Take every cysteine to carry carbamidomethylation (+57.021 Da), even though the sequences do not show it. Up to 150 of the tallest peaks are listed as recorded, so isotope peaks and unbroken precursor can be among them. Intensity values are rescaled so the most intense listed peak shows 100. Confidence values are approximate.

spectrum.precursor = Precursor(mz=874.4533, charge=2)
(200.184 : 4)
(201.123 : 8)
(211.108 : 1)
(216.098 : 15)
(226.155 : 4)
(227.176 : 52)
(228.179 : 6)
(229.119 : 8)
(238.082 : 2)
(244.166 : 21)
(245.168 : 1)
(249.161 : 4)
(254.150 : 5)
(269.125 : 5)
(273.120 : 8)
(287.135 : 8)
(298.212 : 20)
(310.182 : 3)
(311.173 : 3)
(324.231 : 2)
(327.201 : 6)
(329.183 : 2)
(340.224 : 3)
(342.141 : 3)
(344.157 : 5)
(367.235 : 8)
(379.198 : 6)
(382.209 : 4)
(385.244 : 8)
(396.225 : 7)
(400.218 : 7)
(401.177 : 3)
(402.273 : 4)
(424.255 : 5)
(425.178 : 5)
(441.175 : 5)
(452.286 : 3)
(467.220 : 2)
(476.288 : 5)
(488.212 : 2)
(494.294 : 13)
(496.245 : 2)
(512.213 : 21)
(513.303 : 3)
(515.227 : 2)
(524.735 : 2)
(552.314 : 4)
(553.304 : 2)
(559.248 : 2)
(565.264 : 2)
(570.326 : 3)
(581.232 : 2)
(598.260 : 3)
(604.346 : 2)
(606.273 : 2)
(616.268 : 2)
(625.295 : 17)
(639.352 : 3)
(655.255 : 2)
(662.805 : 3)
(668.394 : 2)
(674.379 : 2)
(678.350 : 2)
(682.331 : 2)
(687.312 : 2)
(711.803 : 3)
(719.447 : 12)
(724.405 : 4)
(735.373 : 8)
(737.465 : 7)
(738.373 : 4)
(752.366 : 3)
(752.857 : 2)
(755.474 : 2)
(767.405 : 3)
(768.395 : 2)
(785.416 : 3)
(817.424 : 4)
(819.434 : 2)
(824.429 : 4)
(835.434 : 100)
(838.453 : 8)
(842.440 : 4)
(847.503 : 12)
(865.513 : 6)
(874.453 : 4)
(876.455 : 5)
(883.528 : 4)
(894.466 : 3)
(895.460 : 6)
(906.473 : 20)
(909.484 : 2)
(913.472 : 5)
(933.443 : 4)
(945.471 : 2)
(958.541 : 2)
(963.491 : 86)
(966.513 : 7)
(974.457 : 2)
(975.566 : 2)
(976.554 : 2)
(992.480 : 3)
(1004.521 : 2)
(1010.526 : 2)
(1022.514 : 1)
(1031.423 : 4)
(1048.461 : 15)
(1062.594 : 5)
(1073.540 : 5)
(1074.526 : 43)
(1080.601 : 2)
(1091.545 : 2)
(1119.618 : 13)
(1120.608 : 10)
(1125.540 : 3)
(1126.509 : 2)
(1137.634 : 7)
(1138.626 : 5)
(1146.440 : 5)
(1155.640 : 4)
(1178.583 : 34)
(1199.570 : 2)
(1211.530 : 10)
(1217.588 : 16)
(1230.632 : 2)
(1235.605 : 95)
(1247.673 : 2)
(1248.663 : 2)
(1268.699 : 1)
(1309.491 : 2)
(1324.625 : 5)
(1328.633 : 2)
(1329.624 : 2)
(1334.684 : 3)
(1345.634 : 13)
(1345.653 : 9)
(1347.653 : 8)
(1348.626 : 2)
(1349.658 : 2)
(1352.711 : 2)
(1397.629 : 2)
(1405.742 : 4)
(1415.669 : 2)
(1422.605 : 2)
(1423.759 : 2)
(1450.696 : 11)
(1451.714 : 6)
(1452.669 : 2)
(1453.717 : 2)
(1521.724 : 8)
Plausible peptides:
#1 LLASQGSQGAPLLST[+79.9663]PK	99%
Cleavages seen: 14 of 16 | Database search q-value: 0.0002 | Source protein: Kinesin-like protein KIF22 (KIF22, Q14807) | Residues: 449-465 | Neutral mass: 1746.892 Da
Peak annotations:
m/z 201.123: internal-LS
m/z 216.098: internal-SQ
m/z 226.155: y_2-H2O
m/z 227.176: b_2
m/z 228.179: b_2 isotope
m/z 244.166: y_2
m/z 245.168: y_2 isotope
m/z 269.125: internal-ASQ-H2O
m/z 273.120: internal-SQG
m/z 287.135: internal-ASQ
m/z 298.212: b_3
m/z 324.231: internal-PLL
m/z 327.201: y_3-H3PO4
m/z 344.157: internal-ASQG
m/z 367.235: b_4-H2O
m/z 385.244: b_4
m/z 400.218: internal-LASQ
m/z 401.177: internal-QGSQ
m/z 425.178: y_3
m/z 512.213: y_4
m/z 513.303: b_5
m/z 552.314: b_6-H2O
m/z 553.304: b_6-NH3
m/z 570.326: b_6
m/z 625.295: y_5
m/z 639.352: b_7-H2O
m/z 682.331: y_13^2+
m/z 738.373: y_6
m/z 752.366: y_15-H2O^2+
m/z 752.857: y_15-NH3^2+
m/z 767.405: b_8-H2O
m/z 768.395: b_8-NH3
m/z 785.416: b_8
m/z 817.424: y_7-H2O
m/z 824.429: b_9-H2O
m/z 835.434: y_7
m/z 842.440: b_9
m/z 865.513: y_9-H3PO4
m/z 874.453: prec^2+
m/z 895.460: b_10-H2O
m/z 906.473: y_8
m/z 913.472: b_10
m/z 945.471: y_9-H2O
m/z 963.491: y_9
m/z 1010.526: b_11
m/z 1073.540: y_10-H2O
m/z 1074.526: y_10-NH3
m/z 1080.601: y_11-H3PO4
m/z 1091.545: y_10
m/z 1137.634: y_12-H3PO4
m/z 1178.583: y_11
m/z 1217.588: y_12-H2O
m/z 1235.605: y_12
m/z 1345.653: y_13-H2O
m/z 1352.711: y_14-H3PO4
m/z 1423.759: y_15-H3PO4
m/z 1450.696: y_14
m/z 1521.724: y_15

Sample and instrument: Origin (species): Homo sapiens. Digestion was done with trypsin. What were the spectra measured on? Q Exactive HF-X. These are deconvoluted peaks, so an ion of higher charge, the precursor included, can appear at its 1+ m/z.